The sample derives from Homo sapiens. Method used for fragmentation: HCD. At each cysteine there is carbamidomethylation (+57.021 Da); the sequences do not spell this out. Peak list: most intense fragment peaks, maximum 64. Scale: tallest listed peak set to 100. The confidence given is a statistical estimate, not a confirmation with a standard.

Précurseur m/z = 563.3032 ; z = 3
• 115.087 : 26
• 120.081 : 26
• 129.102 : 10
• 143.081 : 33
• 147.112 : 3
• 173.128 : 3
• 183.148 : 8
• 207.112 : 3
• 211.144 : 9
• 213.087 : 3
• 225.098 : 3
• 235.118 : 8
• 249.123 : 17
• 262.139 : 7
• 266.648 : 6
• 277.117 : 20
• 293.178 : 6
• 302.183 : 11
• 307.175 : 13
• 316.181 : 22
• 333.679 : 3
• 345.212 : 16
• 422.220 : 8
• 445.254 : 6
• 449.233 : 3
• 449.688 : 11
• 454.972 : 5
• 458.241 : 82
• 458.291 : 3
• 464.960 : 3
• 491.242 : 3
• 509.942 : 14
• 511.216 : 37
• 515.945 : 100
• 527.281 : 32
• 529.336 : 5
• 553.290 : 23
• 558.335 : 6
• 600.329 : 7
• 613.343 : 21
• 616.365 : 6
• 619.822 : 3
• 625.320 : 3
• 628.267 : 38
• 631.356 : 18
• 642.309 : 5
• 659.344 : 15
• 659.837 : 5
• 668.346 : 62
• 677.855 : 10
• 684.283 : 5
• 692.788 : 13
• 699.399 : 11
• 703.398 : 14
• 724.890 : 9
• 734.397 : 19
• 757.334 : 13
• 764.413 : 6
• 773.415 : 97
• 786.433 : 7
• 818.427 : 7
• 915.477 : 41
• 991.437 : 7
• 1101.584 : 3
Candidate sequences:
1. AAPLPHSVPDSSALPTK (99%)
PTMs: none | Calculated mass: 1686.8941 Da | Precursor error: -3.7 ppm | Matched intensity: 58% | Species: Homo sapiens | Residues whose order the peaks leave open: S7-V8, P15-T16
Interpreted peaks:
• 115.087 : 26 <a2>
• 120.081 : 26 <unknown>
• 129.102 : 10 <y1-H2O>
• 143.081 : 33 <b2>
• 147.112 : 3 <y1>
• 173.128 : 3 <unknown>
• 183.148 : 8 <internal-PL-CO>
• 207.112 : 3 <unknown>
• 211.144 : 9 <internal-PL>
• 213.087 : 3 <internal-PD>
• 225.098 : 3 <internal-HS>
• 235.118 : 8 <internal-PH>
• 249.123 : 17 <unknown>
• 262.139 : 7 <unknown>
• 266.648 : 6 <unknown>
• 277.117 : 20 <unknown>
• 293.178 : 6 <unknown>
• 302.183 : 11 <unknown>
• 307.175 : 13 <unknown>
• 316.181 : 22 <unknown>
• 333.679 : 3 <unknown>
• 345.212 : 16 <y3>
• 422.220 : 8 <unknown>
• 445.254 : 6 <internal-PLPH>
• 449.233 : 3 <y9-H2O²⁺>
• 449.688 : 11 <unknown>
• 454.972 : 5 <unknown>
• 458.241 : 82 <y9²⁺>
• 458.291 : 3 <y4>
• 464.960 : 3 <unknown>
• 491.242 : 3 <unknown>
• 509.942 : 14 <unknown>
• 511.216 : 37 <unknown>
• 515.945 : 100 <y15³⁺>
• 527.281 : 32 <unknown>
• 529.336 : 5 <y5>
• 553.290 : 23 <unknown>
• 558.335 : 6 <unknown>
• 600.329 : 7 <unknown>
• 613.343 : 21 <unknown>
• 616.365 : 6 <y6>
• 619.822 : 3 <y12²⁺>
• 625.320 : 3 <unknown>
• 628.267 : 38 <unknown>
• 631.356 : 18 <internal-PLPHSV>
• 642.309 : 5 <unknown>
• 659.344 : 15 <y13-H2O²⁺>
• 659.837 : 5 <y13-NH3²⁺>
• 668.346 : 62 <y13²⁺>
• 677.855 : 10 <unknown>
• 684.283 : 5 <unknown>
• 692.788 : 13 <unknown>
• 699.399 : 11 <unknown>
• 703.398 : 14 <y7>
• 724.890 : 9 <y14²⁺>
• 734.397 : 19 <unknown>
• 757.334 : 13 <unknown>
• 764.413 : 6 <y15-H2O²⁺>
• 773.415 : 97 <y15²⁺>
• 786.433 : 7 <unknown>
• 818.427 : 7 <y8>
• 915.477 : 41 <y9>
• 991.437 : 7 <unknown>
• 1101.584 : 3 <y11>